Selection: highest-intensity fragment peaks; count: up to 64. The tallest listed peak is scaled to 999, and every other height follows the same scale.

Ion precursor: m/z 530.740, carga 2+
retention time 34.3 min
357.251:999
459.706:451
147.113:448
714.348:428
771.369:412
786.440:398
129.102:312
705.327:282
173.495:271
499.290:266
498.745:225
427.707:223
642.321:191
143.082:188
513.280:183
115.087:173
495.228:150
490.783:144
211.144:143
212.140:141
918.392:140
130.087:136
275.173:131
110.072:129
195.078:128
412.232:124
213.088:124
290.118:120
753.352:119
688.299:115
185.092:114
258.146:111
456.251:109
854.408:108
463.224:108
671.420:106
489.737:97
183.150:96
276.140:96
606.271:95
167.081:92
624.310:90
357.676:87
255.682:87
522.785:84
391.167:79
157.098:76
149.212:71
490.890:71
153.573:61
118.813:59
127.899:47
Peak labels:
- 147.113: y1 +K
- 275.173: y2 +Q
- 412.232: y3 +H
- 513.280: y4 +T
- 642.321: y5 +E
- 771.369: y6 +E
- 918.392: y7 +M[+15.9949]
- 459.706: y7 2+
- 495.228: y8 2+ +A
- 143.082: b2 +AA
- 290.118: b3 +M[+15.9949]
- 129.102: y1-H2O
- 130.087: y1-NH3
- 258.146: y2-NH3
- 624.310: y5-H2O
- 753.352: y6-H2O
- 854.408: y7-CH4SO
- 427.707: y7-CH4SO 2+
- 463.224: y8-CH4SO 2+
- 115.087: a2
- 498.745: precursor-CH4SO 2+
- 110.072: Imm-H
Proposed sequence: AAM[+15.9949]EETHQK (0.99)
Calculated monoisotopic mass: 1059.4655 Da
Matched intensity: 46%
Bond coverage: 8 of 8
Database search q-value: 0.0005
Observed mass: 1059.465 Da
Peptide ends: one end was not made by the enzyme

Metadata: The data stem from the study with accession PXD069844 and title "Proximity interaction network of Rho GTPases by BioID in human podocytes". Source organism: Homo sapiens. Experimental condition: material: immortalized podocytes, streptavidin pulldown; treatment: BioID bait Rac1; genotype: wild type. Proteolytic enzyme: trypsin. Data acquired on Orbitrap Fusion.